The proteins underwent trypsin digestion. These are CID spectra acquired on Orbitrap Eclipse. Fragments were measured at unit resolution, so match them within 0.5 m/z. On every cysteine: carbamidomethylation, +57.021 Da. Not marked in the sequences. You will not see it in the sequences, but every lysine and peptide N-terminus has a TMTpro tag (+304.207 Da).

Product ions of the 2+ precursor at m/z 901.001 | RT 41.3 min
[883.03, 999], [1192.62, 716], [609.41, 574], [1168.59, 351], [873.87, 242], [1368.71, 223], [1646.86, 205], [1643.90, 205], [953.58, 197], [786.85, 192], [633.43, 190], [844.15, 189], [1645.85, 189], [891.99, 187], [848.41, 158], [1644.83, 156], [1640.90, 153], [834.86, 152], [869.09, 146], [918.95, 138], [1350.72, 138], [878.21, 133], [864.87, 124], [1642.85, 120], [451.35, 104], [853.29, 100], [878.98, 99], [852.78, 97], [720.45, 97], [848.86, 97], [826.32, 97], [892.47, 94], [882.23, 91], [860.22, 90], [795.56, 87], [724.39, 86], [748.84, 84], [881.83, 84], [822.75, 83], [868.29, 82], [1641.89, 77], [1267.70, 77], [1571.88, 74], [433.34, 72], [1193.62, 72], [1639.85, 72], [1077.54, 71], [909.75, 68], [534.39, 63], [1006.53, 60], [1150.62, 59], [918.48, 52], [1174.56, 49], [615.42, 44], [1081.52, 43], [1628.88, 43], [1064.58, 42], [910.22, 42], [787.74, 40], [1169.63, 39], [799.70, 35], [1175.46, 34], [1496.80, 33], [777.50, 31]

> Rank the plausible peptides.
- QTVSQGTADGTK [99%]

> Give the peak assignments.
y1 = 451.35, y3 = 609.41, y4 = 724.39, y5 = 795.56, y7 = 953.58, y8 = 1081.52, y9 = 1168.59, y10 = 1267.70, y11 = 1368.71, b3 = 633.43, b4 = 720.45, b5 = 848.41, b7 = 1006.53, b8 = 1077.54, b9 = 1192.62, b11 = 1350.72, y5-H2O = 777.50, y8-NH3 = 1064.58, y9-H2O = 1150.62, b3-H2O = 615.42, b9-H2O = 1174.56, precursor-H2O^2 = 891.99, y9+i = 1169.63, b9-H2O+i = 1175.46, b9+i = 1193.62

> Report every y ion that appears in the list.
y1, y3, y4, y5, y7, y8, y9, y10 and y11.

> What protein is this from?
Collagen alpha 1(I) chain (KY5_5320c, A0A291QFK4), residues 109 to 120.

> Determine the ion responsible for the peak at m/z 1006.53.
You are looking at b7 at m/z 1006.53, which corresponds to the first 7 residues (QTVSQGT), charge 1+.

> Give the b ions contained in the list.
b3, b4, b5, b7, b8, b9 and b11.